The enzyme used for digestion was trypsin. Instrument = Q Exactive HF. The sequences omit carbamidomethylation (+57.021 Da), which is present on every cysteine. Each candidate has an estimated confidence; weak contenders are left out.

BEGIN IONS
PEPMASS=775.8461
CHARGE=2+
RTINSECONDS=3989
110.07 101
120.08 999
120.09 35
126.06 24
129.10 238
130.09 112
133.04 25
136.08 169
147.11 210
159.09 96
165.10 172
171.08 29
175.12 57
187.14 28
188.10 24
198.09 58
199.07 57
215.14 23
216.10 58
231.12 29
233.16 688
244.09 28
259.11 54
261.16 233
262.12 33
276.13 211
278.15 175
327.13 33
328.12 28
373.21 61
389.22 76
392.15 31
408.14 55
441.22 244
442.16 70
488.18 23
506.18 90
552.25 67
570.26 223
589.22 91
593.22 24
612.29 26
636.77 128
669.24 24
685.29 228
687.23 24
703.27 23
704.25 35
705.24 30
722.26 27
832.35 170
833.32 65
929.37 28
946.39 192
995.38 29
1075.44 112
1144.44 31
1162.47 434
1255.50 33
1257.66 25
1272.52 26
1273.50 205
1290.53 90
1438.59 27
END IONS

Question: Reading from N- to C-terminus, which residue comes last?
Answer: Lysine (K)

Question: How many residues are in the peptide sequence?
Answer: Residue count: 12.

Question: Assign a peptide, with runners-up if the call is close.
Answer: IFQSENFDEYMK [confident]

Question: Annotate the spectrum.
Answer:
* 120.08 = imm. F
* 129.10 = y1-H2O
* 130.09 = y1-NH3
* 136.08 = imm. Y
* 147.11 = y1
* 188.10 = int(QS-CO)
* 198.09 = int(QS-H2O)
* 216.10 = int(QS)
* 233.16 = a2
* 244.09 = int(EN)
* 261.16 = b2
* 262.12 = int(NF)
* 276.13 = int(FQ)
* 278.15 = y2
* 389.22 = b3
* 392.15 = int(FDE)
* 408.14 = int(DEY)
* 441.22 = y3
* 506.18 = int(ENFD)
* 552.25 = y4-H2O
* 570.26 = y4
* 636.77 = y10-H2O^2
* 685.29 = y5
* 832.35 = y6
* 929.37 = y7-NH3
* 946.39 = y7
* 1075.44 = y8
* 1162.47 = y9
* 1272.52 = y10-H2O
* 1273.50 = y10-NH3
* 1290.53 = y10

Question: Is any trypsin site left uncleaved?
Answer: There are none.

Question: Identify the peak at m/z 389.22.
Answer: m/z 389.22 is assigned as b3, that is, the first 3 residues (IFQ), charge 1+.

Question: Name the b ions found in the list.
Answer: b2 and b3.

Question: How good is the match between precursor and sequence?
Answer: The error is +1.1 ppm relative to the theoretical m/z of 775.8452.